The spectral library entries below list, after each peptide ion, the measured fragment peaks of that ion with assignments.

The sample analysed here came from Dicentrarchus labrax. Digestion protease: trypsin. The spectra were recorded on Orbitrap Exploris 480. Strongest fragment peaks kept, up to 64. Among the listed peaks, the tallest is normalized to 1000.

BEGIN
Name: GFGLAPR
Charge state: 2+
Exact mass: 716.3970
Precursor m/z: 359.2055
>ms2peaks
[646.278,30] [618.354,20] [579.299,29] [551.305,29] [531.324,29] [515.246,49]
[513.314,375](y5) [506.278,17] [456.290,31](y4) [416.301,19] [399.060,58] [373.041,19]
[361.027,150] [350.200,19](parent-18^2+) [345.975,71] [344.976,196] [344.686,29] [343.210,93](y3)
[342.996,130] [341.018,1000] [335.684,18] [326.969,50] [326.182,19](y3-17) [325.987,32]
[324.987,108] [313.113,21] [300.138,27] [289.005,55] [288.202,33] [288.004,23]
[287.009,28] [272.172,35](y2) [272.087,143] [262.120,24](b3) [255.145,70](y2-17) [254.077,18]
[247.111,190] [245.076,35] [244.092,24] [243.134,149] [227.067,28] [215.139,191]
[213.159,21] [211.143,24] [205.097,61](b2) [203.066,57] [187.071,22] [185.165,33]
[185.127,18] [185.055,25] [183.149,25] [177.102,369](a2) [175.119,160](y1) [175.071,48]
[159.076,41] [158.092,33](y1-17) [157.134,26] [157.061,161] [155.082,22] [147.113,59]
[143.118,38] [130.086,41] [129.102,105] [120.081,268](F immonium)
END
ID confidence: fairly confident, 95%